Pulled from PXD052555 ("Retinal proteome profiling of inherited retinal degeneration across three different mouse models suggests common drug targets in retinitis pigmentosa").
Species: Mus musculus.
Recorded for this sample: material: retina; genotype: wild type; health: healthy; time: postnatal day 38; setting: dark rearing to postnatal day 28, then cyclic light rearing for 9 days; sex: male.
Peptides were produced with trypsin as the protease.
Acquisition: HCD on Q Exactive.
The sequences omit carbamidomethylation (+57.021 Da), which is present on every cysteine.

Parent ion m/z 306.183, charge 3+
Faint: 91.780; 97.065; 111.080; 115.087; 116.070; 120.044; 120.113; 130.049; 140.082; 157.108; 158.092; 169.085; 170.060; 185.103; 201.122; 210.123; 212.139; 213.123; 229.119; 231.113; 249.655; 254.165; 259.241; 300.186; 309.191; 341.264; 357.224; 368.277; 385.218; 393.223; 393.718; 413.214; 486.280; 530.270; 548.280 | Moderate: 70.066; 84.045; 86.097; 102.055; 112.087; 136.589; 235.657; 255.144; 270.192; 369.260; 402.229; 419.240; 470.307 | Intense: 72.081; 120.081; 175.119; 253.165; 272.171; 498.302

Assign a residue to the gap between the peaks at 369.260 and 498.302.
Gap 129.042: glutamate (E), residue mass 129.043.

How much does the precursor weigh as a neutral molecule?
Result 915.527 Da; calc: (m/z − 1.00728) × 3.

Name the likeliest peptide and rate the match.
LRVEFPR
How sure: confident
Lower-ranked matches: none in contention

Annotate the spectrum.
y1 = 175.12; y2 = 272.17; y2++ = 136.59; y3 = 419.24; y3++ = 210.12; y4 = 548.28; y6++ = 402.23; b2 = 270.19; b3 = 369.26; b4 = 498.30; b4++ = 249.66; y1-H2O = 157.11; y1-NH3 = 158.09; y2-NH3 = 255.14; y4-H2O = 530.27; y6-H2O++ = 393.22; y6-NH3++ = 393.72; b2-NH3 = 253.17; a3 = 341.26; a4 = 470.31; internal VE-CO = 201.12; internal VE = 229.12; internal RVE = 385.22; imm(P) = 70.07; imm(V) = 72.08; imm(E-H2O) = 84.05; imm(L/I) = 86.10; imm(E) = 102.06; imm(R-NH3) = 112.09; imm(F) = 120.08

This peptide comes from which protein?
Serine/arginine-rich splicing factor 1 (Srsf1, Q6PDM2), residues 84 to 90; it is shared, with other genes numbering 1.

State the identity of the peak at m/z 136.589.
The m/z 136.589 peak is y2++, meaning the last 2 residues (PR), charge 2+.

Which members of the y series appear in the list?
y1, y2, y3, y4 and y6.

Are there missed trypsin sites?
n = 1; after R2.